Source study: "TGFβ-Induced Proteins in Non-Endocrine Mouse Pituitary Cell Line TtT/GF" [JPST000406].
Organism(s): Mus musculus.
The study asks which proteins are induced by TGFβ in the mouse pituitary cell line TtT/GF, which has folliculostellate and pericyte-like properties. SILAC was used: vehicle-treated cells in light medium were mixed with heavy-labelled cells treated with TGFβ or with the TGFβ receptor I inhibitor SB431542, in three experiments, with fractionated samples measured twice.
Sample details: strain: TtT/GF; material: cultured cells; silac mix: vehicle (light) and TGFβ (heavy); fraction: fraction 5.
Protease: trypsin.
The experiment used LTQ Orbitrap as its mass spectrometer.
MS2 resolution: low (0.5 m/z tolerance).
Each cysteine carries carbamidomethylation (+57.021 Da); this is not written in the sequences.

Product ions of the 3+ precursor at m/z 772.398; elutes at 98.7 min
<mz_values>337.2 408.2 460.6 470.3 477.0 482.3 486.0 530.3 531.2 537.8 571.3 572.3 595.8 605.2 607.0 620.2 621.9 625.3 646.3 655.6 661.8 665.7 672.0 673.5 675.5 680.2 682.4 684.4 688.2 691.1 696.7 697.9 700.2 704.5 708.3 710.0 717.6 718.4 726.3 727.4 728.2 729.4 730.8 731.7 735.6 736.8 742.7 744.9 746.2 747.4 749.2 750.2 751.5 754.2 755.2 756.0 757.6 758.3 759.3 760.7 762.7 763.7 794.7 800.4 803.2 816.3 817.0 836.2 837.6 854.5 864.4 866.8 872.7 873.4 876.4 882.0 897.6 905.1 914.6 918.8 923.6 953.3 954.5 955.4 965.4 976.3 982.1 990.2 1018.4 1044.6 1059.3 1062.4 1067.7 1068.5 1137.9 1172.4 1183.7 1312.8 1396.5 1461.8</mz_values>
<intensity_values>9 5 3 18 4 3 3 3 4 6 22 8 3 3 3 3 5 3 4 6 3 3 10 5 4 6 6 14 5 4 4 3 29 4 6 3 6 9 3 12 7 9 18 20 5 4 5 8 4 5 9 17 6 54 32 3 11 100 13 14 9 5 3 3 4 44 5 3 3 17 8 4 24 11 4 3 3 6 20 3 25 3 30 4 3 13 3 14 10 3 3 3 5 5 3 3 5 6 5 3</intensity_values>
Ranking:
#1 QGQYSPMAIEEQVAVIYAGVR(+6), probability 99%
Theoretical neutral mass: 2314.1723 Da | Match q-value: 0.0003 | From protein: ATP synthase F(1) complex subunit alpha, mitochondrial (Atp5f1a, Q03265) | Protein's organism: Mus musculus | Order not fixed by the main ion series: Q1-M7, E10-V13, A14-V15, V20-R21
Annotated peaks:
- 337.2: y(3)
- 408.2: y(4)
- 571.3: y(5)
- 572.3: y(5) isotope
- 684.4: y(6)
- 718.4: y(13)-17^2+ or y(13)-18^2+
- 727.4: y(13)^2+
- 731.7: b(13)^2+
- 758.3: b(14)-18^2+
- 762.7: y(14)^2+
- 816.3: b(15)^2+
- 854.5: y(8)
- 873.4: b(16)^2+
- 954.5: b(17)^2+
- 976.3: b(9)
- 990.2: b(18)^2+
- 1018.4: b(19)^2+
- 1461.8: b(13)